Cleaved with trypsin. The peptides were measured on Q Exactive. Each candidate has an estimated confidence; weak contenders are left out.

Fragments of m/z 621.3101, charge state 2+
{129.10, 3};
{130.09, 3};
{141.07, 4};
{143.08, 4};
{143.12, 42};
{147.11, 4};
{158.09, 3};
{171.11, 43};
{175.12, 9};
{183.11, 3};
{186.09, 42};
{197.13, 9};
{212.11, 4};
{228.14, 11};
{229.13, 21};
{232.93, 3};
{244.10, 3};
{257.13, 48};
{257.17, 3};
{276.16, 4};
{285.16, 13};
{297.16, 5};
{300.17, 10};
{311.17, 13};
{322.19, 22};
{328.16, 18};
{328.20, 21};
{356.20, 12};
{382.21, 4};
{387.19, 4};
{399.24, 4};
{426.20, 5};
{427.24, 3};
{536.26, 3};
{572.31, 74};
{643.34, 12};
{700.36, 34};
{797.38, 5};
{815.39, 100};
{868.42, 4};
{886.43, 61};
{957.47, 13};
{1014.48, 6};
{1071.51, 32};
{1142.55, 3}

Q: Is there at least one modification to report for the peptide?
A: Yes, record deamidation on N7.

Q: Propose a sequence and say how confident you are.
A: VAGGAAN[Deamidated]GAPAQEK
P(correct): 0.99

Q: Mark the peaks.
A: 129.10 = y1-H2O, 130.09 = y1-NH3, 143.08 = internal AA, 143.12 = a2, 147.11 = y1, 171.11 = b2, 186.09 = internal AGG, 228.14 = b3, 244.10 = internal AN[Deamidated]G, 257.13 = internal AGGA, 276.16 = y2, 285.16 = b4, 297.16 = internal PAQ, 328.20 = a5, 356.20 = b5, 387.19 = y3-NH3, 399.24 = a6, 426.20 = internal PAQE, 427.24 = b6, 536.26 = y12²⁺, 572.31 = y5, 643.34 = y6, 700.36 = y7, 797.38 = y8-H2O, 815.39 = y8, 868.42 = y9-H2O, 886.43 = y9, 957.47 = y10, 1014.48 = y11, 1071.51 = y12, 1142.55 = y13

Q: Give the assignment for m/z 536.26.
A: The signal at m/z 536.26 is annotated y12²⁺: the last 12 residues (GGAANGAPAQEK), charge 2+.

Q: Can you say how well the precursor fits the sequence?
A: The deviation from the calculated m/z of 621.3097 is +0.7 ppm.

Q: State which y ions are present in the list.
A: y1, y2, y5, y6, y7, y8, y9, y10, y11, y12 and y13.

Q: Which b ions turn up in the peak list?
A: b2, b3, b4, b5 and b6.